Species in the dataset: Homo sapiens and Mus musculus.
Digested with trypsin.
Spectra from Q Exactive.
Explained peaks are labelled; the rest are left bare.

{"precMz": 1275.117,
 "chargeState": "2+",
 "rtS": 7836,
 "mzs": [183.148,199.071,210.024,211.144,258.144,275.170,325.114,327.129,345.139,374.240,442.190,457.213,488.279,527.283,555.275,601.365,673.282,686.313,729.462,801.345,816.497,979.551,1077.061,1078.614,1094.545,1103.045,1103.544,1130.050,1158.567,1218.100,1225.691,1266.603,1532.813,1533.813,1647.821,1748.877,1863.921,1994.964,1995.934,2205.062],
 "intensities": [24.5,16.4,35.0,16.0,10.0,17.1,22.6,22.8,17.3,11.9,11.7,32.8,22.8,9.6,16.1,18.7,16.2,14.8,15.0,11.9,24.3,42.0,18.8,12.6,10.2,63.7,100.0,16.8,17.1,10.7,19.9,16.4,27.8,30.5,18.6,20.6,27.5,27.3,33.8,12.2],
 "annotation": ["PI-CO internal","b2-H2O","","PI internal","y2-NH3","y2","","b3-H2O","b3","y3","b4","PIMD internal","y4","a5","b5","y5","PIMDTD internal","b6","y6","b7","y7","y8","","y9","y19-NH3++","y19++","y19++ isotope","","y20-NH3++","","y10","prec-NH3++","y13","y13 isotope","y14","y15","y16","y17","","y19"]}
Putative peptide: N(+0.98)TQPIMDTDGSYFVYSKLNVQK - 0.90 / NTQ(+0.98)PIMDTDGSYFVYSKLNVQK - 0.10
Formula: C113H173N27O38S
Calculated mass: 2548.2156 Da
Order not fixed by the main ion series: N1-Q3, G10-Y12, Q21-K22